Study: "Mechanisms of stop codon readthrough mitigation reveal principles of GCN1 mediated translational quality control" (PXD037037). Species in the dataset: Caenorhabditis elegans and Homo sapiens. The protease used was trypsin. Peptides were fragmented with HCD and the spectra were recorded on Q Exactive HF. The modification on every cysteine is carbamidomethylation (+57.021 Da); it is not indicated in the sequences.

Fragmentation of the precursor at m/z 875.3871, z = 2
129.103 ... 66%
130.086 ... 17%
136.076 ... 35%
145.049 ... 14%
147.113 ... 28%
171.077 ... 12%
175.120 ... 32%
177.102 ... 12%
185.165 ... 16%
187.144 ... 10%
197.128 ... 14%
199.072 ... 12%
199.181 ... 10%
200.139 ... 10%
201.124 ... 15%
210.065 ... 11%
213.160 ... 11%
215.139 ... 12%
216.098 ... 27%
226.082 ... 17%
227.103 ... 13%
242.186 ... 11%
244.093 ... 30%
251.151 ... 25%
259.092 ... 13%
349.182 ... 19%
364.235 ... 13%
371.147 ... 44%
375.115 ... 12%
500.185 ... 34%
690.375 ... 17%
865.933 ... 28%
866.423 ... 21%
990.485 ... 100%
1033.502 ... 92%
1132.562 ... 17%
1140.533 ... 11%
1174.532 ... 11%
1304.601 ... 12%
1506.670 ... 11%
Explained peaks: 175.120 y1+; 349.182 y3+; 690.375 y6+; 1033.502 y9+; 1132.562 y10+; 1304.601 y12+; 1506.670 y14+; 244.093 b2+; 226.082 b2-H2O+; 216.098 a2+; 375.115 internal SDGD
Hits:
1) NESDGDVPMDLLDSSR (0.90)
Mods: none | Explained intensity: 31% | Backbone bonds with an ion: 7 of 15 | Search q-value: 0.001 | Species: Caenorhabditis elegans | Neutral mass: 1748.760 Da